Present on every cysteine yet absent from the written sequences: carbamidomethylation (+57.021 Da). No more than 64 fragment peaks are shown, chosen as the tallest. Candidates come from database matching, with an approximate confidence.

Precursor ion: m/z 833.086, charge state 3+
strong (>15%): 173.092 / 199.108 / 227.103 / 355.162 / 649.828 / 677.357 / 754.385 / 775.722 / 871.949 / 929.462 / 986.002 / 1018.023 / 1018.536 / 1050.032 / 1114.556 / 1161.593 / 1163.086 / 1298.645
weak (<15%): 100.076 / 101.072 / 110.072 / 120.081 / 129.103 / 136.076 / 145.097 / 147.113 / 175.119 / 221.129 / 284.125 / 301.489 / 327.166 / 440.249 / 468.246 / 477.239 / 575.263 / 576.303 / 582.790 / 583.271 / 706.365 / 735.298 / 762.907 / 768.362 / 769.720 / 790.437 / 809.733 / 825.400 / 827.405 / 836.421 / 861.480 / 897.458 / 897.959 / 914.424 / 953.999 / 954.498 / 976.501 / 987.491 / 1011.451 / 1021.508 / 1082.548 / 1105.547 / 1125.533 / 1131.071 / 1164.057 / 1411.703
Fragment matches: 175.119 is y1 +R, 477.239 is y5, 576.303 is y6 +V, 677.357 is y7 +T, 790.437 is y8 +I, 861.480 is y9 +A, 976.501 is y10 +D, 1161.593 is y12 +GQ, 1298.645 is y13 +H, 649.828 is y13++, 1411.703 is y14 +I, 706.365 is y14++, 762.907 is y15++ +L, 836.421 is y16++ +M[Oxidation], 871.949 is y17++ +A, 929.462 is y18++ +D, 986.002 is y19++ +I, 1021.508 is y20++ +A, 1050.032 is y21++ +G, 1114.556 is y22++ +E, 1163.086 is y23++ +P, 775.722 is y23+++, 173.092 is b2 +AT, 754.385 is y15-NH3++, 897.458 is y18-CH4SO++, 953.999 is y19-CH4SO++, 1082.548 is y22-CH4SO++, 1105.547 is y22-H2O++, 1131.071 is y23-CH4SO++, 145.097 is a2, 827.405 is precursor-NH3+++, 199.108 is internal TP, 227.103 is internal PE, 284.125 is internal PEG, 355.162 is internal PEGA, 468.246 is internal PEGAI, 583.271 is internal PEGAID, 101.072 is imm Q, 110.072 is imm H, 897.959 is y18-CH4SO++ 13C, 954.498 is y19-CH4SO++ 13C
Peptide call: ATPEGAIDAM[Oxidation]LIHGQDAITVSSAGR [0.99]
Modified residues: oxidation on M10; Calculated mass: 2496.2279 Da; Share of listed intensity explained: 81%; Bond coverage: 19 of 24; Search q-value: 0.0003; Source protein: ER membrane protein complex subunit 1 (EMC1, Q5ZL00); Protein positions: 75-99; Organism: Gallus gallus; Order not shown by the fragments: A1-T2, G14-Q15, S21-G24

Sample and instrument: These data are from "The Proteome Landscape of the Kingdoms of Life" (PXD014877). Sample conditions: organism: Gallus gallus; fraction: high-pH fraction 7. The enzyme used for digestion was trypsin. Spectra were acquired by HCD fragmentation; the instrument was Q Exactive.